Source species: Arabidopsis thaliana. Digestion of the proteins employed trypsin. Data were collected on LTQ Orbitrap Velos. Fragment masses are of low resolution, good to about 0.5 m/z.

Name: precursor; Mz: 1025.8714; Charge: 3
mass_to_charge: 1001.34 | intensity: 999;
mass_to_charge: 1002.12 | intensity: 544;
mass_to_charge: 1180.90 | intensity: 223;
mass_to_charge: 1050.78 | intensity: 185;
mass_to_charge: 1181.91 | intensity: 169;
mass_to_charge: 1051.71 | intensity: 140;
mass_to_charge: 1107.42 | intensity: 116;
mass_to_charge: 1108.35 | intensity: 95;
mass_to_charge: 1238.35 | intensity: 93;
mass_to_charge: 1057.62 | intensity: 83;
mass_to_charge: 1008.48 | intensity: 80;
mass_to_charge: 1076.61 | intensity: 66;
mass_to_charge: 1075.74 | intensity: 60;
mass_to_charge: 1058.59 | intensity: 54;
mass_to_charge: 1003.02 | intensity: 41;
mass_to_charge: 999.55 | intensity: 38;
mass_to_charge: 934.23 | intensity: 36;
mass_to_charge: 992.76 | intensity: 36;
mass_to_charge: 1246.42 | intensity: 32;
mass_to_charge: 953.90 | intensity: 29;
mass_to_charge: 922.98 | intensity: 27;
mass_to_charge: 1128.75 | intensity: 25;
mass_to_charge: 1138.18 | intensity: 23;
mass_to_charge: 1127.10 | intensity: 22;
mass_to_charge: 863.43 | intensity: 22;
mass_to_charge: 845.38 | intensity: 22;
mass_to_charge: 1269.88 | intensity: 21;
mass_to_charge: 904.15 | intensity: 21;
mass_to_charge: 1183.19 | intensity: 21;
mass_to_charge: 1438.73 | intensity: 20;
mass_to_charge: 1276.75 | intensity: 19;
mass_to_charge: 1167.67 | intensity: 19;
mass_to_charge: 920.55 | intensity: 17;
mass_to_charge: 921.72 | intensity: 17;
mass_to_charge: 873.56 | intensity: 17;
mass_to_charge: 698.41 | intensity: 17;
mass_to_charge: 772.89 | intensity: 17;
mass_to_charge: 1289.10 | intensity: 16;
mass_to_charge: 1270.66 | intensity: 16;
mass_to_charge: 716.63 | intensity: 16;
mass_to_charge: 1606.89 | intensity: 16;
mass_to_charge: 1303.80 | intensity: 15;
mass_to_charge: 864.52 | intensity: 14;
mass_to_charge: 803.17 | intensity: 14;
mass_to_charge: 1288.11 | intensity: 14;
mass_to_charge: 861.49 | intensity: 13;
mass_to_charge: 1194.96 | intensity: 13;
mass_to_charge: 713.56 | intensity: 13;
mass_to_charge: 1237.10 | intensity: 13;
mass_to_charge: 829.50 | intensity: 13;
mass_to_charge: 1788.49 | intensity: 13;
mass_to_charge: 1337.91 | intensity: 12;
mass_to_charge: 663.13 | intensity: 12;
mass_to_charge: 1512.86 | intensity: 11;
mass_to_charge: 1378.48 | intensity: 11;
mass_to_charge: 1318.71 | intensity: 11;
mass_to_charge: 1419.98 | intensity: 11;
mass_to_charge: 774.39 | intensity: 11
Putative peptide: LDDGTTLFLVPPSDFLTDVLQVTRQER
Confidence in the match: 0.90
PTMs: none
Elemental formula: C137H219N35O45
Calculated monoisotopic mass: 3074.5924 Da
Intensity explained: 49%
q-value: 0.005
Precursor neutral mass: 3074.592 Da
Order not fixed by the main ion series: L1-L7, S13-D18, V19-R27
Assignments: 1128.75 (y_9); 904.15 (y_15 2+); 1001.34 (y_17 2+); 1050.78 (y_18 2+); 1107.42 (y_19 2+); 1180.90 (y_20 2+); 863.43 (b_8); 1075.74 (b_10); 1269.88 (b_12); 845.38 (b_8-H2O); 1057.62 (b_10-H2O); 864.52 (b_8 isotope); 1058.59 (b_10-H2O isotope)